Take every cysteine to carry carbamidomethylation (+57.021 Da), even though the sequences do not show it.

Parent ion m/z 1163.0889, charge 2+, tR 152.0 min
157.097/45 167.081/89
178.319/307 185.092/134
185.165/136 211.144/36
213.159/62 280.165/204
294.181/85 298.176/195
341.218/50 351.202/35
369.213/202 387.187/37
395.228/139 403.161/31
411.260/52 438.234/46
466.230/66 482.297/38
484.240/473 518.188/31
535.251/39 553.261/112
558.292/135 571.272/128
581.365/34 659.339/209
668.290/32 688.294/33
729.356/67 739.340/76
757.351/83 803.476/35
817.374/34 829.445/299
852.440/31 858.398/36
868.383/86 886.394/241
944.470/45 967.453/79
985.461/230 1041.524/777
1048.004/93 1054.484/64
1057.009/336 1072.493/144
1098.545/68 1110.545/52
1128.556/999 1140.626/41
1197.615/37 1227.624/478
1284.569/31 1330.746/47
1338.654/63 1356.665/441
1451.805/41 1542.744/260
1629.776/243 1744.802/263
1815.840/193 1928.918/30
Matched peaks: 294.181 (y2 +FK); 395.228 (y3 +T); 558.292 (y4 +Y); 659.339 (y5 +T); 829.445 (y7 +GL); 944.470 (y8 +D); 1041.524 (y9 +P); 1128.556 (y10 +S); 1227.624 (y11 +V); 1356.665 (y12 +E); 1542.744 (y13 +W); 1629.776 (y14 +S); 1744.802 (y15 +D); 1815.840 (y16 +A); 1928.918 (y17 +L); 1057.009 (y19++ +PS); 213.159 (b2 +LV); 581.365 (b6); 1098.545 (b10); 1197.615 (b11 +V); 1110.545 (y10-H2O); 1338.654 (y12-H2O); 1048.004 (y19-H2O++); 185.165 (a2); 157.097 (int(PS-CO)); 167.081 (int(PS-H2O)); 185.092 (int(PS)); 280.165 (int(PSL-H2O)); 298.176 (int(PSL)); 369.213 (int(PSLA)); 387.187 (int(SLAD)); 403.161 (int(SWE)); 484.240 (int(PSLAD)); 518.188 (int(DSWE)); 571.272 (int(PSLADS))
Sequence: LVPSLADSWEVSPDGLTYTFK (0.99)
PTMs: none; Calculated monoisotopic mass: 2324.1576 Da; Mass error: +2.4 ppm; Matched intensity: 76%; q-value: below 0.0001; Precursor neutral mass: 2324.163 Da

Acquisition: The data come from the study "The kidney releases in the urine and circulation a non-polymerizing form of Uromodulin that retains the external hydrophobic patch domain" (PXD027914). Experimental condition: organism: Homo sapiens; method: Orbitrap Fusion Lumos, trypsin digest, EThcD. The peptides result from digestion with trypsin. These are HCD spectra.